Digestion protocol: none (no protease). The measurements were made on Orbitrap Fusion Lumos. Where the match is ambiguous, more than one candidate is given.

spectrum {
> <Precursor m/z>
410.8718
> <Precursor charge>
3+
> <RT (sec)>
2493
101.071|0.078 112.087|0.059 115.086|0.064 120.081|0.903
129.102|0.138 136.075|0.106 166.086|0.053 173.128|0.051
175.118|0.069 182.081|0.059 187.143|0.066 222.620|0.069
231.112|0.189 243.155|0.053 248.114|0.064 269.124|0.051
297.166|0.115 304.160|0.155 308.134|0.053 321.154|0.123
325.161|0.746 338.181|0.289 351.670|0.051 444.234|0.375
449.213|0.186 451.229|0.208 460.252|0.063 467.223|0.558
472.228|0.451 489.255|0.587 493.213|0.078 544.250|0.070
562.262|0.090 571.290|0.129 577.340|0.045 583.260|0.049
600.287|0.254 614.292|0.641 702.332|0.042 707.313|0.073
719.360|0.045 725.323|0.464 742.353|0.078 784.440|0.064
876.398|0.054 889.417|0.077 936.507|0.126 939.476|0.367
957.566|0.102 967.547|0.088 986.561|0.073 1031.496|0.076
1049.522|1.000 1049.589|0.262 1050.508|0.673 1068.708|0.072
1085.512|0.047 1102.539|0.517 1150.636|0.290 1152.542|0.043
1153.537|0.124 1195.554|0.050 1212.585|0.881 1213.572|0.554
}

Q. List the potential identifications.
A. QGRFQFERY
Estimated confidence: firm, 99%

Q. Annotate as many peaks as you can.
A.
y1 +Y: 182.081
y2 +R: 338.181
y3 +E: 467.223
y4 +F: 614.292
y5 +Q: 742.353
y6 +F: 889.417
y8 +GR: 1102.539
b4: 489.255
b8: 1049.522
y2-NH3: 321.154
y3-H2O: 449.213
y5-NH3: 725.323
y8-NH3: 1085.512
b3-NH3: 325.161
b4-NH3: 472.228
b5-NH3: 600.287
b7-NH3: 876.398
a1: 101.071
imm. R-NH3: 112.087
imm. F: 120.081
imm. Y: 136.075